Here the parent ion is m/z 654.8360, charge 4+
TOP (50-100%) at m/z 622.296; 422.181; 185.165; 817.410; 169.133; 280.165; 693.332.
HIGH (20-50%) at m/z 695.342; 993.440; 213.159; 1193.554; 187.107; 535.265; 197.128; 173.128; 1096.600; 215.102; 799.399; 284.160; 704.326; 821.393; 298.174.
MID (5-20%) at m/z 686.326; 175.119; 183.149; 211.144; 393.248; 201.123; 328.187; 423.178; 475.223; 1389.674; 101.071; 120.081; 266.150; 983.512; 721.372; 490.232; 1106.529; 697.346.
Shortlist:
1. DVLM(ox)TQIPLSLPVSLGDQASISC(cam)R: 99%
Modifications: oxidation on M4 and carbamidomethylation on C23
Chemical formula: C111H190N30O38S2
Theoretical neutral mass: 2615.3299 Da
Precursor mass error: -5.7 ppm
Share of listed intensity explained: 88%
Backbone bonds with an ion: 15 of 23
Species: Mus musculus
Cleavage: one end was not made by the enzyme
Order not shown by the fragments: D1-V2, T5-Q6, P8-L11, P12-V13, G16-D17, S22-C23
What each peak is: y1 = 175.12, y3 = 422.18, y4 = 535.27, y5 = 622.30, y6 = 693.33, y7 = 821.39, y9 = 993.44, y10 = 1106.53, y11 = 1193.55, y13 = 1389.67, y13++ = 695.34, b2 = 215.10, b3 = 328.19, b4 = 475.22, b6 = 704.33, b7 = 817.41, b7-H2O = 799.40, a2 = 187.11, int PV-CO = 169.13, int LS-CO = 173.13, int IP-CO = 183.15, int VL-CO = 185.17, int PV = 197.13, int LS = 201.12, int IP = 211.14, int VL = 213.16, int PVS-H2O = 266.15, int PLS-H2O = 280.17, int PVS = 284.16, int PLS = 298.17, int LM(ox)TQ = 490.23, immonium Q = 101.07

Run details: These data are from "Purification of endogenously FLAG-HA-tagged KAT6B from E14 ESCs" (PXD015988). The origin of the sample is Mus musculus. Experimental condition: strain: E14 embryonic stem cells; material: nuclear extract; genotype: endogenous N-terminal FLAG-HA-tagged Kat6b; treatment: FLAG affinity purification, bait KAT6B; extract: anti-FLAG pull-down eluate, in-gel trypsin digest. Protease for the digest: trypsin. The mass spectrometer used was Orbitrap Fusion Lumos, with HCD as the fragmentation method.